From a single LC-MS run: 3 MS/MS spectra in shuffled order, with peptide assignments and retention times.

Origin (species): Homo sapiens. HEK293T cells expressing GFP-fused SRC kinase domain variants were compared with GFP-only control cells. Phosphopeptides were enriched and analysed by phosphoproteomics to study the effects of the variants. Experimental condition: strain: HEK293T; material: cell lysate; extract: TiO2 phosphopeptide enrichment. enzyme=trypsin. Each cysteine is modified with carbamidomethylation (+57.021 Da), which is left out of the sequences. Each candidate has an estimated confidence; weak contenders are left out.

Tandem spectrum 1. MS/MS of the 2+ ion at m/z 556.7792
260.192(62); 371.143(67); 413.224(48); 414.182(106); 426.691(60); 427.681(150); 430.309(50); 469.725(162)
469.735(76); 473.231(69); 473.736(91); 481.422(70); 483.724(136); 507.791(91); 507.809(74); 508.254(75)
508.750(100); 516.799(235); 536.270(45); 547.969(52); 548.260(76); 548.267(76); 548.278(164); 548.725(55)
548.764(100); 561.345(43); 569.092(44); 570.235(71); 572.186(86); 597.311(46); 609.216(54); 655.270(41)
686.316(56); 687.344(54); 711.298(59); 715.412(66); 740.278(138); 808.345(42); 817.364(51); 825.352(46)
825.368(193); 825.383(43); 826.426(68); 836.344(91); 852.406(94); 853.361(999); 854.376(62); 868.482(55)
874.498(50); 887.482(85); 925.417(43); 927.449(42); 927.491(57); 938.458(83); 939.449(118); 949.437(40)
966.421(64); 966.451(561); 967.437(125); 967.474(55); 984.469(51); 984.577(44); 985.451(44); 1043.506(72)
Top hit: PADRY(ph)GLLK
P(correct): 95%
Alternative assignments: none
Assigned peaks: 260.192 y2, 430.309 y4, 483.724 b8(2+), 507.791 parent-H3PO4(2+), 508.254 y8(2+), 548.267 parent-NH3(2+), 548.764 parent-NH3(2+) M+1, 572.186 int(DRY(ph)G), 740.278 b6, 825.368 a7, 836.344 b7-NH3, 853.361 b7, 927.449 y7-NH3, 938.458 a8, 949.437 b8-NH3, 966.451 b8
Elution time: 22.4 minutes

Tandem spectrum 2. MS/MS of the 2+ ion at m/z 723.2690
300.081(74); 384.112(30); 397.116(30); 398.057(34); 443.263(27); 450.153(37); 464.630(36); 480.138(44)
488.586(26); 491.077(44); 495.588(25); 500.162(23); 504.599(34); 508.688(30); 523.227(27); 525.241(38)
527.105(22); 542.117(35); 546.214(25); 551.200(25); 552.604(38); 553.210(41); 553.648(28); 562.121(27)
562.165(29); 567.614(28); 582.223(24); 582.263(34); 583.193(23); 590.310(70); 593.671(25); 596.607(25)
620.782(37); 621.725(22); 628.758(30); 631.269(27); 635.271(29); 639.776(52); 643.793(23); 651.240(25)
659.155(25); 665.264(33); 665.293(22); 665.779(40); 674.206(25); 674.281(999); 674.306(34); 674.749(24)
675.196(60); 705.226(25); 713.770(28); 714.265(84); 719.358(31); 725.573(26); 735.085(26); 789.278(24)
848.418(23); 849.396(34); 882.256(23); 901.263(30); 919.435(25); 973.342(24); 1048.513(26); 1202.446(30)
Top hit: S(ph)DDEAEEEKGEK
P(correct): 99%
Alternative assignments: none
Assigned peaks: 300.081 b3-H3PO4, 398.057 b3, 443.263 y4-H2O, 500.162 b5-H3PO4, 527.105 b4, 582.263 y10(2+), 590.310 y5, 631.269 y11-NH3(2+), 639.776 y11(2+), 674.281 parent-H3PO4(2+), 714.265 parent-H2O(2+), 719.358 y6, 919.435 y8
Elution time: 7.3 minutes

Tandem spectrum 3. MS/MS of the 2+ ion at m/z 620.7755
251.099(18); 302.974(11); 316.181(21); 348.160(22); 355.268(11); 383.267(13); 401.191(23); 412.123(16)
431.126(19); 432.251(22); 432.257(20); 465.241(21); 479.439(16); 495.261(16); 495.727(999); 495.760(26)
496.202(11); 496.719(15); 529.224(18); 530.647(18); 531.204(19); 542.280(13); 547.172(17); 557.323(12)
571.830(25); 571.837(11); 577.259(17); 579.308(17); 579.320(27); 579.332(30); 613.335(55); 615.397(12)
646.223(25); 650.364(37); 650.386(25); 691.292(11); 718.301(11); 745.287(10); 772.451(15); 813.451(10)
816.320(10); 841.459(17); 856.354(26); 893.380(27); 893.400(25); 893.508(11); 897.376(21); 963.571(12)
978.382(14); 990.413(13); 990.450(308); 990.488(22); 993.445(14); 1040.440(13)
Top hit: SYPY(ph)AFSVAR
P(correct): 99%
Alternative assignments: none
Assigned peaks: 251.099 b2, 348.160 b3, 432.257 y4, 495.727 y8(2+), 577.259 y9(2+), 579.320 y5, 650.364 y6, 893.400 y7, 990.450 y8
Elution time: 32.8 minutes